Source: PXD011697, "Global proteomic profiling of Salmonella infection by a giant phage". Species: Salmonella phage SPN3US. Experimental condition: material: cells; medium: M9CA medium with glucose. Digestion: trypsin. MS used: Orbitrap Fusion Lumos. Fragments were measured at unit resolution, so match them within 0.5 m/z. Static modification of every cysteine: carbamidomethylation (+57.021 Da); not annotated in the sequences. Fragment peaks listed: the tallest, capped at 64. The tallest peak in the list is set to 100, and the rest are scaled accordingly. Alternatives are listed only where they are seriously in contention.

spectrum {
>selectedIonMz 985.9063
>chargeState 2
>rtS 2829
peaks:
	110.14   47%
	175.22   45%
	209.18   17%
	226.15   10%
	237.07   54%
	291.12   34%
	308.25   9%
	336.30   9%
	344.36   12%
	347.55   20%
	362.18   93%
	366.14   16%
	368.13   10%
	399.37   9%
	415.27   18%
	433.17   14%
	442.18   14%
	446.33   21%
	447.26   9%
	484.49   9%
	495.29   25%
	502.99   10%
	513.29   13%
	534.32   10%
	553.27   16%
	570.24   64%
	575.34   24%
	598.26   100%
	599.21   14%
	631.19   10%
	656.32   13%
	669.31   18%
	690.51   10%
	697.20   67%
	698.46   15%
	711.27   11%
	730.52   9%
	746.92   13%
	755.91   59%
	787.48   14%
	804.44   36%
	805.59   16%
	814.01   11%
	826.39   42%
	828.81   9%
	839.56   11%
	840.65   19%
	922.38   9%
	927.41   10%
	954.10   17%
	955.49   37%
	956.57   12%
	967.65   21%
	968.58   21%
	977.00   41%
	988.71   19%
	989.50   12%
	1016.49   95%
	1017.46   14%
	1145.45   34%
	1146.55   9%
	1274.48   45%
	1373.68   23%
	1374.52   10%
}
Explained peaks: nothing assigned
Call: no reliable match
Observed mass: 1969.798 Da